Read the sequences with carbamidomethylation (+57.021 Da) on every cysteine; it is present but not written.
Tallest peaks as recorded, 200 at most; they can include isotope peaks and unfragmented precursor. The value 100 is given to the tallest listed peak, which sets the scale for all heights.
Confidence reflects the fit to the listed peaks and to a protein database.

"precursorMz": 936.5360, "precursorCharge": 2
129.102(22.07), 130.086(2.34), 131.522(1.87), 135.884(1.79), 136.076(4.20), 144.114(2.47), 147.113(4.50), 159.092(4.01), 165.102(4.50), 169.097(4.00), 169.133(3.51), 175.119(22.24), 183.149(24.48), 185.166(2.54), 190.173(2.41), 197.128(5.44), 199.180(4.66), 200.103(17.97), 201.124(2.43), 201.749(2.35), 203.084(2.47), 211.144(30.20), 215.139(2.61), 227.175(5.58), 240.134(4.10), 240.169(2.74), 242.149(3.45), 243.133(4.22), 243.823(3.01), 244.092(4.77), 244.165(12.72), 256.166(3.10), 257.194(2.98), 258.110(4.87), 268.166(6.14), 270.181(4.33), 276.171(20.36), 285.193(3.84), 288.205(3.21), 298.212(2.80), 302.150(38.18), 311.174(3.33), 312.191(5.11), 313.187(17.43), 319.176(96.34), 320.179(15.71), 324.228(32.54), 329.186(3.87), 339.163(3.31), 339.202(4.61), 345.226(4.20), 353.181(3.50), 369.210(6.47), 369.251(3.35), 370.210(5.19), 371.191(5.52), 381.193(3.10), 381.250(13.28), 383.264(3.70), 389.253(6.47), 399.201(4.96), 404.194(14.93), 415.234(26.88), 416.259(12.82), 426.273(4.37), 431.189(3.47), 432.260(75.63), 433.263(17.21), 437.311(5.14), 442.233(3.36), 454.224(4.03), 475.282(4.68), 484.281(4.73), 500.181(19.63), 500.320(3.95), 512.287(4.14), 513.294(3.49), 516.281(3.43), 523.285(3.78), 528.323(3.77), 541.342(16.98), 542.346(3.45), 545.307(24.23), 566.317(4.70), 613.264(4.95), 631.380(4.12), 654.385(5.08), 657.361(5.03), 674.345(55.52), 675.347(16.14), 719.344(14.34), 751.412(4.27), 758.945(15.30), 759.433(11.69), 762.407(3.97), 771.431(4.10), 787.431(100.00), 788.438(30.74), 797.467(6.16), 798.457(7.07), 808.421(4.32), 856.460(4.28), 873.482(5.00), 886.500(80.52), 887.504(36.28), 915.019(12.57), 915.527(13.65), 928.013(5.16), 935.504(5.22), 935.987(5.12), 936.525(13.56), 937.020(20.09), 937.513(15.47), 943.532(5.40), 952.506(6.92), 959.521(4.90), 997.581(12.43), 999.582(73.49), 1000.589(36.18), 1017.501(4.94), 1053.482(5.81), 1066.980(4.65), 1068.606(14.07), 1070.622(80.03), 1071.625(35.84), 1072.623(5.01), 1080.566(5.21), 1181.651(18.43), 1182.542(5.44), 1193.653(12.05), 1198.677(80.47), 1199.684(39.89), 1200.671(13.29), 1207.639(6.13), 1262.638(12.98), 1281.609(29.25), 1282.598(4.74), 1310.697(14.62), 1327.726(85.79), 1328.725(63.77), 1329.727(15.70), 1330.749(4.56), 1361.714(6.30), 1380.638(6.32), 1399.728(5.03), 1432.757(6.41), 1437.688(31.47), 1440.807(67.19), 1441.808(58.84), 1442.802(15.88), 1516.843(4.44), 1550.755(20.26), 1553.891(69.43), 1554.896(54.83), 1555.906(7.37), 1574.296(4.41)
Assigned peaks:
y1 +R	175.119
y2 +L	288.205
y3 +Q	416.259
y4 +E	545.307
y5 +E	674.345
y6 +I	787.431
y7 +V	886.500
y8 +L	999.582
y9 +A	1070.622
y10 +Q	1198.677
y11 +E	1327.726
y12 +L	1440.807
y13 +L	1553.891
b2 +[Carbamyl]-FK	319.176
b3 +L	432.260
b7	873.482
y10-NH3	1181.651
y11-NH3	1310.697
b2-NH3	302.150
b3-NH3	415.234
b4-NH3	528.323
b5-NH3	657.361
b7-NH3	856.460
b9-NH3	1068.606
parent-NH3++	928.013
internal LL-CO	199.180
internal QA	200.103
internal LE-CO	215.139
internal LL	227.175
internal QL	242.149
internal LE	243.133
internal EQ	258.110
internal QAL	313.187
internal LEQ-H2O	353.181
internal LEQ	371.191
b2 iso1	320.179
b3 iso1	433.263
y5 iso1	675.347
y6 iso1	788.438
y7 iso1	887.504
y8 iso1	1000.589
y9 iso1	1071.625
y9 iso2	1072.623
y10 iso1	1199.684
y11 iso1	1328.725
y11 iso2	1329.727
y12 iso1	1441.808
y12 iso2	1442.802
y13 iso1	1554.896
y13 iso2	1555.906
Suggested sequence: [Carbamyl]-FKLLEQALVIEEQLR [almost certain]
Modifications: carbamylation on the N-terminus; Elemental formula: C85H142N22O25; Precursor mass error: +3.1 ppm; Backbone bonds with an ion: 13 of 14; Order not fixed by the main ion series: F1-K2

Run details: The sample was prepared from Homo sapiens. Recorded for this sample: strain: LoVo. The peptides come from proteins digested with trypsin. How were the ions fragmented? By HCD.